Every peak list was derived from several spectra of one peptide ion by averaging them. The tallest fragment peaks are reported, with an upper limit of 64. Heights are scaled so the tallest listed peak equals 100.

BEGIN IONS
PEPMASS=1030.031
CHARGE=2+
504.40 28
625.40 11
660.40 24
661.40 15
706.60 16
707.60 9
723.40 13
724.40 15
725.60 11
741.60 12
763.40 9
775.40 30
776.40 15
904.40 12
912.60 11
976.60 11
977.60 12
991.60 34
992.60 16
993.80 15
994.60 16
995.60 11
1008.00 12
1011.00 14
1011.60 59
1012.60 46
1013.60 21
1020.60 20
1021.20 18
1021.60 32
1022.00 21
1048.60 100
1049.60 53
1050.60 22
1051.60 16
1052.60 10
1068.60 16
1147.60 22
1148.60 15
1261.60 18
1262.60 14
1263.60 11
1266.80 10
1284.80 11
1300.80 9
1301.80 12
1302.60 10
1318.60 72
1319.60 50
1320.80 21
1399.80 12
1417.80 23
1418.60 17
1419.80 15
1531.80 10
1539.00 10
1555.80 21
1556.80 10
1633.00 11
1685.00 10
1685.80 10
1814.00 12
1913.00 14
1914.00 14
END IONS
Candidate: SNLITLVGNVGSEDGVEEVK
Confidence in the match: almost certain
Elemental formula: C87H147N23O34; Calculated monoisotopic mass: 2058.0481 Da; Share of listed intensity explained: 69%; Cleavages seen: 13 of 19; Residues whose order the peaks leave open: S1-L6, G15-V16
What each peak is: 1048.60 (y10+) | 1318.60 (y13+) | 1011.60 (b10+) | 1049.60 (y10+ iso1) | 1319.60 (y13+ iso1) | 1012.60 (b10+ iso1) | 991.60 (y9+) | 775.40 (y7+) | 504.40 (y4+) | 660.40 (y6+) | 1417.80 (y14+) | 1147.60 (y11+) | 1555.80 (b16+) | 1021.20 (parent-H2O++) | 1261.60 (y12+) | 1068.60 (b11+) | 994.60 (b10-NH3+) | 992.60 (y9+ iso1) | 724.40 (b7-NH3+) | 1148.60 (y11+ iso1) | 776.40 (y7+ iso1) | 1914.00 (b19+ iso1) | 1262.60 (y12+ iso1) | 1913.00 (b19+) | 723.40 (b7-H2O+) | 904.40 (y8+) | 741.60 (b7+) | 1814.00 (b18+) | 1399.80 (b14+) | 625.40 (b6-NH3+) | 995.60 (b10-NH3+ iso1) | 1284.80 (b13+) | 912.60 (b9+) | 1685.00 (b17+) | 1556.80 (b16+ iso1) | 1685.80 (b17+ iso1)

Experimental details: The sample comes from Danio rerio. For these spectra the fragmentation method was CID. The fragment scans are low resolution (about ±0.5 m/z).